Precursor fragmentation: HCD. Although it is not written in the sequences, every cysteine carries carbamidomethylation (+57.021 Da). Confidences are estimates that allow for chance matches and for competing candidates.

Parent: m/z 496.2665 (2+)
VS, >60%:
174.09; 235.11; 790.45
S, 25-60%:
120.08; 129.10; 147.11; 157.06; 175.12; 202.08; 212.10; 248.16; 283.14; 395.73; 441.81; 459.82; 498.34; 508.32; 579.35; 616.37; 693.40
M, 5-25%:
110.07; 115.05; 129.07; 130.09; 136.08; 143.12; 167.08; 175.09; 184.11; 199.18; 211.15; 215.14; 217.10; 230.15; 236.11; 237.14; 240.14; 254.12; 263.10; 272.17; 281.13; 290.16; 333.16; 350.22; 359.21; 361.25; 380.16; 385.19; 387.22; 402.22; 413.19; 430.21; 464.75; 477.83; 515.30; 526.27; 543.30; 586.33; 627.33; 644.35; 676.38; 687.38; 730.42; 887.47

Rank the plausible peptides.
* NSPNAFLTK [confident, 99%]

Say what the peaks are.
120.08: imm. F, 129.10: y1-18, 130.09: y1-17, 147.11: y1, 174.09: a2, 184.11: int. PN-28, 202.08: b2, 212.10: int. PN, 215.14: int. LT, 230.15: y2-18, 248.16: y2, 281.13: b3-18, 283.14: int. PNA, 333.16: int. NAF, 361.25: y3, 387.22: y7-17^2+, 395.73: y7^2+, 413.19: b4, 430.21: int. PNAF, 508.32: y4, 543.30: int. PNAFL, 579.35: y5, 644.35: int. PNAFLT, 676.38: y6-17, 693.40: y6, 790.45: y7

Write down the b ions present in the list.
b2 and b4.

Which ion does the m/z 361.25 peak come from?
The signal at m/z 361.25 corresponds to y3, namely the last 3 residues (LTK), charge 1+.